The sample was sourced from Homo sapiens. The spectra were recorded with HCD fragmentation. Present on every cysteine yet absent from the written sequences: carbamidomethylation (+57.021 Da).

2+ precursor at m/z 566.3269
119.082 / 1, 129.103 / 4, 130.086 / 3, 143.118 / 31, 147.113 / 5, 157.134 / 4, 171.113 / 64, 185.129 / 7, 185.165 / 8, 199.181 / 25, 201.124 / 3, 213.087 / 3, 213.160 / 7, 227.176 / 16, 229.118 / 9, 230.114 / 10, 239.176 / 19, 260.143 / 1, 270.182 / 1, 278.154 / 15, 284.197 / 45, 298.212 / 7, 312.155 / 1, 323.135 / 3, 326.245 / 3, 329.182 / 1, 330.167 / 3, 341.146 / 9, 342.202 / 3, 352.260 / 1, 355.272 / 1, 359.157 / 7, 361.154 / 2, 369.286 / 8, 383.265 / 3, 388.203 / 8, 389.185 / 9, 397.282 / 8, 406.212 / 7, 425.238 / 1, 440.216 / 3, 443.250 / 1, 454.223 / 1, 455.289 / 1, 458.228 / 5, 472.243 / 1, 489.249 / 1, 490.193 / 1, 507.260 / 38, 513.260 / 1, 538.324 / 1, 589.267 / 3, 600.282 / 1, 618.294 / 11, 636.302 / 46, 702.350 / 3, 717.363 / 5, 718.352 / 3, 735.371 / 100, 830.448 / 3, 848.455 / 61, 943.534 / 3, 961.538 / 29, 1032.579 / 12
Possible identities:
1. VALLVETQMK, probability 99%
Chemical formula: C50H90N12O15S; Precursor mass error: +2.0 ppm; Residues the ladder does not order: none
Peak annotations:
129.10 → y1-H2O
130.09 → y1-NH3
143.12 → a2
147.11 → y1
157.13 → int. AL-CO
171.11 → b2
185.13 → int. AL
185.17 → int. LV-CO
199.18 → int. LL-CO
201.12 → int. VE-CO
213.16 → int. LV
227.18 → int. LL
229.12 → int. VE
230.11 → int. TQ
260.14 → y2-H2O
278.15 → y2
284.20 → b3
298.21 → int. ALL
312.16 → int. VET-H2O
326.25 → int. LLV
330.17 → int. VET
341.15 → int. ETQ-H2O
342.20 → int. LVE
359.16 → int. ETQ
361.15 → int. TQM
369.29 → a4
388.20 → y3-H2O
389.19 → y3-NH3
397.28 → b4
406.21 → y3
443.25 → int. LVET
455.29 → int. LLVE
458.23 → int. VETQ
489.25 → y4-H2O
507.26 → y4
618.29 → y5-H2O
636.30 → y5
717.36 → y6-H2O
735.37 → y6
830.45 → y7-H2O
848.46 → y7
943.53 → y8-H2O
961.54 → y8
1032.58 → y9